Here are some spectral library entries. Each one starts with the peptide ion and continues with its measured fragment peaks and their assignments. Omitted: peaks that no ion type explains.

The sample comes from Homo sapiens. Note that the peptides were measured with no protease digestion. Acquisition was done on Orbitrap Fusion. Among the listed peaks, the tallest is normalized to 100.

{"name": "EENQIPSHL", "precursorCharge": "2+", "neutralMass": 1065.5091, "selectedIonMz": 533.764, "ms2": [[102.055,13,"a1"],[110.072,21,"Imm-H"],[225.099,7,"SH internal"],[231.098,20,"a2"],[241.082,24,"b2-H2O"],[243.109,18,"NQ internal"],[251.150,6,"y2-H2O"],[259.093,8,"b2"],[269.161,41,"y2"],[304.141,11,"PSH-H2O internal"],[322.152,14,"PSH internal"],[355.125,27,"b3-H2O"],[356.193,23,"y3"],[372.152,19,"ENQ internal"],[435.236,21,"y4-H2O"],[453.247,100,"y4"],[483.184,16,"b4-H2O"],[566.331,23,"y5"],[677.362,7,"y6-NH3"],[808.433,6,"y7"]]}
Match confidence: 0.99

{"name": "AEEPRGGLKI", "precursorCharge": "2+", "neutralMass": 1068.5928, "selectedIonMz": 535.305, "ms2": [[102.055,11,"Imm-E"],[132.102,6,"y1"],[173.092,41,"a2"],[201.087,34,"b2"],[243.170,5,"y2-NH3"],[260.197,13,"y2"],[370.743,5,"y7++"],[435.264,5,"y8++"],[481.289,10,"PRGGL internal"],[609.384,80,"PRGGLK internal"],[697.328,19,"b7"],[723.453,8,"y7-NH3"],[740.479,52,"y7"],[782.417,100,"a8"],[810.412,71,"b8"],[851.511,5,"y8-H2O"],[869.522,26,"y8"],[938.506,29,"b9"],[998.565,6,"y9"]]}
Match confidence: 0.99